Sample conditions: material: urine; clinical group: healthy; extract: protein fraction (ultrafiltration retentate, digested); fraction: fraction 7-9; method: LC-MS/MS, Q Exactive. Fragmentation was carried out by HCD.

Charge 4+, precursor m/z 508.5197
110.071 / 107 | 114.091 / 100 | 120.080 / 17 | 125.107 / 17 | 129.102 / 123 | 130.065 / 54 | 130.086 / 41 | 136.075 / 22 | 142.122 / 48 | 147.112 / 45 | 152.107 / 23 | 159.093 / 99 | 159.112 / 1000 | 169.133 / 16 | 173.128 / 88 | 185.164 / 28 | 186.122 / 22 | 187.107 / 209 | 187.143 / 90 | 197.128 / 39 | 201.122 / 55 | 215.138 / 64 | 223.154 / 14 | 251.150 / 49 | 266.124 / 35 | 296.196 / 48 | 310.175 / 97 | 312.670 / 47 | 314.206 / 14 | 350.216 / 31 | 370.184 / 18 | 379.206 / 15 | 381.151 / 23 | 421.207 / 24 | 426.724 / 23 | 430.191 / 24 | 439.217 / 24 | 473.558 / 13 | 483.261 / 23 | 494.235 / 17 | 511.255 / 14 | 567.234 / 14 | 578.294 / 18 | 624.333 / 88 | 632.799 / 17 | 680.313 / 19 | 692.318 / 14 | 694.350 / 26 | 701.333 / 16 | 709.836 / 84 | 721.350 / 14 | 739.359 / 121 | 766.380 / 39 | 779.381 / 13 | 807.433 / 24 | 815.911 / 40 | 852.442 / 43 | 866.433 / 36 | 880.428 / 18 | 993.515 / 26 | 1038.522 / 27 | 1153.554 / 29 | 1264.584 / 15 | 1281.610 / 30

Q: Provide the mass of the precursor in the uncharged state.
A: Result 2030.050 Da; calc: (m/z − 1.00728) × 4.

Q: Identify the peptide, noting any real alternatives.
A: SVLTVLHQDWLN(deam)GKEYK
Match confidence: high, 99%

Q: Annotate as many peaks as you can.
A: 147.112 y1; 310.175 y2; 439.217 y3; 624.333 y5; 312.670 y5^2+; 739.359 y6; 370.184 y6^2+; 852.442 y7; 426.724 y7^2+; 1038.522 y8; 1153.554 y9; 1281.610 y10; 709.836 y11^2+; 473.558 y11^3+; 766.380 y12^2+; 511.255 y12^3+; 815.911 y13^2+; 866.433 y14^2+; 187.107 b2; 129.102 y1-18; 130.086 y1-17; 421.207 y3-18; 721.350 y6-18; 1264.584 y10-17; 632.799 y10-17^2+; 159.112 a2; 173.128 int(TV-28); 186.122 int(GK); 187.143 int(LT-28); 197.128 int(LT-18); 201.122 int(TV); 215.138 int(LT); 223.154 int(LH-28); 251.150 int(LH); 266.124 int(HQ); 296.196 int(VLT-18); 314.206 int(VLT); 350.216 int(VLH); 379.206 int(LHQ); 381.151 int(HQD); 430.191 int(N(deam)GKE); 494.235 int(LHQD); 110.071 Imm-H; 136.075 Imm-Y; 159.093 Imm-W